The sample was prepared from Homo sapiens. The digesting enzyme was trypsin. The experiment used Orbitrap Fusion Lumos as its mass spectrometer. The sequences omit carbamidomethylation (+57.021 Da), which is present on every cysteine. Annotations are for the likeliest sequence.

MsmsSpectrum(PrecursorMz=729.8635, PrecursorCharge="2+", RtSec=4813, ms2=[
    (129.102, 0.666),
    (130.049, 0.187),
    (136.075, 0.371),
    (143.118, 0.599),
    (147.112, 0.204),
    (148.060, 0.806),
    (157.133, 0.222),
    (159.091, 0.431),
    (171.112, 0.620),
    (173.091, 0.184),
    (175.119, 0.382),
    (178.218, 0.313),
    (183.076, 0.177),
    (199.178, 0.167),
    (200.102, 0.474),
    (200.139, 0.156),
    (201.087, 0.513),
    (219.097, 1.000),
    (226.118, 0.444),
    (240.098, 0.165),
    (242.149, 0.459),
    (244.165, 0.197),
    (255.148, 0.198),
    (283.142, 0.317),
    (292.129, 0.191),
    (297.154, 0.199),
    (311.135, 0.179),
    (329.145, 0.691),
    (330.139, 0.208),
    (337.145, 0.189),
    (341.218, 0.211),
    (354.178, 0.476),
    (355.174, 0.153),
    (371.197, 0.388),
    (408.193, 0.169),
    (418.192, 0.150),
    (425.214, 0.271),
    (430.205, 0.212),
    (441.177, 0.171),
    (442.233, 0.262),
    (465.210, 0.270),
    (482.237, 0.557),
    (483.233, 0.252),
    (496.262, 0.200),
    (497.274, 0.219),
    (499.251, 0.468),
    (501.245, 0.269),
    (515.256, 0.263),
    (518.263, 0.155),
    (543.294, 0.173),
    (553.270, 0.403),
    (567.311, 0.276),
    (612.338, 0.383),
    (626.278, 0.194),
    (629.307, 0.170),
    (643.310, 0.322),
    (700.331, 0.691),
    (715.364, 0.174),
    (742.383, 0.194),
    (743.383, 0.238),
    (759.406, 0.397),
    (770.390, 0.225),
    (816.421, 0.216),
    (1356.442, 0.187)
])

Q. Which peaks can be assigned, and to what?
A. 148.060 -> y1, 219.097 -> y2, 418.192 -> y4, 643.310 -> y6, 700.331 -> y7, 171.112 -> b2, 242.149 -> b3, 371.197 -> b4, 499.251 -> b5, 612.338 -> b6, 759.406 -> b7, 816.421 -> b8, 130.049 -> y1-H2O, 201.087 -> y2-H2O, 329.145 -> y3-H2O, 626.278 -> y6-NH3, 742.383 -> b7-NH3, 143.118 -> a2, 200.102 -> internal QA, 226.118 -> internal PQ, 283.142 -> internal GPQ, 297.154 -> internal PQA, 354.178 -> internal GPQA, 425.214 -> internal PQAQ, 430.205 -> internal FGPQ, 518.263 -> internal EQLF

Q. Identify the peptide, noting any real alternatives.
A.
1. AVAEQLFGPQAQAE (99%)

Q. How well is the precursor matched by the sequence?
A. The m/z should be 729.8648 in theory, so the error is -1.8 ppm.